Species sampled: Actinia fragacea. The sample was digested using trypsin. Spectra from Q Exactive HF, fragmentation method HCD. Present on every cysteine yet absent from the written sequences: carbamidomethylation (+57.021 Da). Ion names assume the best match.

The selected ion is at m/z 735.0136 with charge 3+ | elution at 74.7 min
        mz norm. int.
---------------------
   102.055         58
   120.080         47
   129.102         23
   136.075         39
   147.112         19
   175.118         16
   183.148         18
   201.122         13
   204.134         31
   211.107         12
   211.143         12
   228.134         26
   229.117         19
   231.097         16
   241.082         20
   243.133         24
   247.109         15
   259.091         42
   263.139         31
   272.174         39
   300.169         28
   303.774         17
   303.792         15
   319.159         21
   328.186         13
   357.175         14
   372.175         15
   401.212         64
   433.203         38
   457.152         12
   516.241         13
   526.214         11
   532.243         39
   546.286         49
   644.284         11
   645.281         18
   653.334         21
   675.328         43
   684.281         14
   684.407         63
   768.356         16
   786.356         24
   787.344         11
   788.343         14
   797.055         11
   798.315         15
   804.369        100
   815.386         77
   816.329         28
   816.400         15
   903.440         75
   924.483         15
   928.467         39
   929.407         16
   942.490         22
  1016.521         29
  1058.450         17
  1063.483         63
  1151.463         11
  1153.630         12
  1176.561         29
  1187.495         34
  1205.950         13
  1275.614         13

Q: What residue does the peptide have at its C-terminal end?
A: K, lysine.

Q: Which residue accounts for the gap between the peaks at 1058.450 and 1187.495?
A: The gap is 129.045, which matches glutamate (E), residue mass 129.043.

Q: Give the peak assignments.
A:
mz,ion
147.112,y1 +K
204.134,y2 +G
319.159,y3 +D
433.203,y4 +N
546.286,y5 +L
675.328,y6 +E
804.369,y7 +E
903.440,y8 +V
1016.521,y9 +L
228.134,b2 +VQ
357.175,b3 +E
644.284,b6 +TGE
816.329,b8 +DG
1058.450,b10 +LE
1187.495,b11 +E
129.102,y1-H2O
786.356,y7-H2O
787.344,y7-NH3
211.107,b2-NH3
798.315,b8-H2O
788.343,a8
372.175,internal LEE
102.055,immonium E

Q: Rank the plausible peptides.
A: VQETGEDGLEELVEELNDGK
Assignment confidence: almost certain, 99%

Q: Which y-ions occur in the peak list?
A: y1, y2, y3, y4, y5, y6, y7, y8 and y9.